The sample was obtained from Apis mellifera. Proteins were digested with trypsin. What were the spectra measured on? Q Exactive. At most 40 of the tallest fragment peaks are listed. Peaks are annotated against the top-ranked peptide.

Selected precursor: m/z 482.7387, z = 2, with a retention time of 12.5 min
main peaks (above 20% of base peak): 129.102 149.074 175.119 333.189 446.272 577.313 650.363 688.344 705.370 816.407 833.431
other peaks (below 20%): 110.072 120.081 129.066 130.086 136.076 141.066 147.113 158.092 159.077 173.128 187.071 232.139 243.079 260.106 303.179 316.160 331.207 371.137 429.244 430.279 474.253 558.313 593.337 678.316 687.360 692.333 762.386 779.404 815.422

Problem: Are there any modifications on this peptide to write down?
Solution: No, none.

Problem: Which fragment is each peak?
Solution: y1 = 175.12; y3 = 333.19; y4 = 446.27; y5 = 577.31; y6 = 705.37; y7 = 833.43; b2 = 260.11; y1-NH3 = 158.09; y3-NH3 = 316.16; y4-NH3 = 429.24; y6-H2O = 687.36; y6-NH3 = 688.34; y7-H2O = 815.42; y7-NH3 = 816.41; b2-NH3 = 243.08; b3-NH3 = 371.14; internal-GT-H2O = 141.07; internal-GT = 159.08

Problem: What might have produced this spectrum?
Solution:
1. MQQMLGTR: 0.99

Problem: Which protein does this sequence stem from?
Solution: Uncharacterized protein LOC408421 (408421, A0A7M7RBU2), residues 105 to 112.